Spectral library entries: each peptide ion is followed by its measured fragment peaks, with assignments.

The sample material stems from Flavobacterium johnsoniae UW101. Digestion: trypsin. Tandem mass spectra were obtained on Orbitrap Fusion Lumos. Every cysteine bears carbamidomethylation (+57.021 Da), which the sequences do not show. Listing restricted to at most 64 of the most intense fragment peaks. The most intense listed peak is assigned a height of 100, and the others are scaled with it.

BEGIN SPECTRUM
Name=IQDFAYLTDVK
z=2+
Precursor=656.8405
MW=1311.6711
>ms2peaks
120.080|4 [F immonium]
129.102|8 [y1-H2O]
130.086|4 [y1-NH3]
131.117|13
147.112|7 [y1]
185.092|4
185.164|100
187.144|17
199.180|12
204.134|10
208.096|4
213.159|71
215.139|17
217.081|8
225.123|7 [b2-NH3]
228.134|5
242.150|12 [b2]
244.092|8
245.076|6
246.181|10 [y2]
275.171|16
280.165|5
281.221|5
298.139|5
298.176|7
310.212|4
312.155|4
326.244|4
330.165|8
334.139|7
346.122|5
346.208|23
357.176|6 [b3]
369.213|12
409.207|5
427.290|4
440.250|5
444.255|6
459.291|10
462.255|8 [y4]
480.245|4
497.202|6
546.323|4
575.339|8 [y5]
591.294|7 [y10-H2O^2]
625.363|5
643.375|72
729.384|5
738.399|13 [y6]
754.407|14
772.417|20
785.364|4
809.434|8 [y7]
827.407|4
887.443|45
956.505|11 [y8]
970.484|4
988.490|76
998.475|5
1071.532|24 [y9]
1083.565|8
1101.571|51
1182.559|8 [y10-NH3]
1199.595|5 [y10]
END SPECTRUM
Chance of being right: 0.99